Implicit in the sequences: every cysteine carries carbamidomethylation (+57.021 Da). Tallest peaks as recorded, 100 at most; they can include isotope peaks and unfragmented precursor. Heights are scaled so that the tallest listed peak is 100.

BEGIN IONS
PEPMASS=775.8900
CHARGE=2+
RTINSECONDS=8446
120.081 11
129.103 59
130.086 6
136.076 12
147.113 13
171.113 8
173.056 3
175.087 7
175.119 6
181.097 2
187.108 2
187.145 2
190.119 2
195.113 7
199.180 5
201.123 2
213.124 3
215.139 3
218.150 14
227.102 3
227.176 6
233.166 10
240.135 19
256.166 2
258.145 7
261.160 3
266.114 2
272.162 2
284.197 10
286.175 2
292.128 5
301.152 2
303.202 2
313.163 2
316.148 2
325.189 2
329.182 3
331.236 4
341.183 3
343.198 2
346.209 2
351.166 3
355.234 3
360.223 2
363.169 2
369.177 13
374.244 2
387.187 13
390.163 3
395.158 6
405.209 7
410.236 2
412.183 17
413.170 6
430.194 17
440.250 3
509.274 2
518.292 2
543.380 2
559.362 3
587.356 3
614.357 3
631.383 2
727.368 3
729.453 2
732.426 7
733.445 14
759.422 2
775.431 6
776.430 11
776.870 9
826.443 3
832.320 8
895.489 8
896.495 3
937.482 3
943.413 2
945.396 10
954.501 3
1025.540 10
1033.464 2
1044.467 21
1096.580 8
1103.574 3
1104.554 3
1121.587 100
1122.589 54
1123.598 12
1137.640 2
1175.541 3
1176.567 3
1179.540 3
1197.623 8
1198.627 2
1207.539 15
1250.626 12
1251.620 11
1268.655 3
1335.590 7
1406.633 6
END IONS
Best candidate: (+43.01)-EKEPEYTLLTER
Conf.: firm, 99%
Modifications: carbamylation on the N-terminus
Matched intensity: 38%
Bond coverage: 9 of 11
Source protein: Double-stranded RNA-binding protein Staufen homolog 1 (STAU1, O95793)
Position in protein: 300-311
Species: Homo sapiens
Neutral mass: 1549.765 Da
Order taken from the database: P4-E5, T10-E11
Labelled peaks: y9 (1121.587), y9 isotope (1122.589), b3-H2O (412.183), b3 (430.194), y10 (1250.626), immonium Y (136.076), y9 2nd isotope (1123.598), y10 isotope (1251.620), y7 (895.489), y6 (732.426), y3 (405.209), y1 (175.119), b3-NH3 (413.170), y5-NH3 (614.357), b1 (173.056), y7 isotope (896.495), y9-NH3 (1104.554), y9-H2O (1103.574), y4 (518.292), b2 (301.152), y5 (631.383)
Probable second peptide in the scan: VALATAAQVLENHSK (2+, m/z 776.43): y1 (147.113), b2 (171.113), b3 (284.197), b4 (355.234), y7 (826.443), y8 (954.501), y9 (1025.540), y10 (1096.580), y11 (1197.623), y12 (1268.655)

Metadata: Source species: Homo sapiens. Recorded for this sample: strain: HEK293T; material: cells; method: Q Exactive, data-dependent MS/MS. The protease used was trypsin. Fragmentation was carried out by HCD.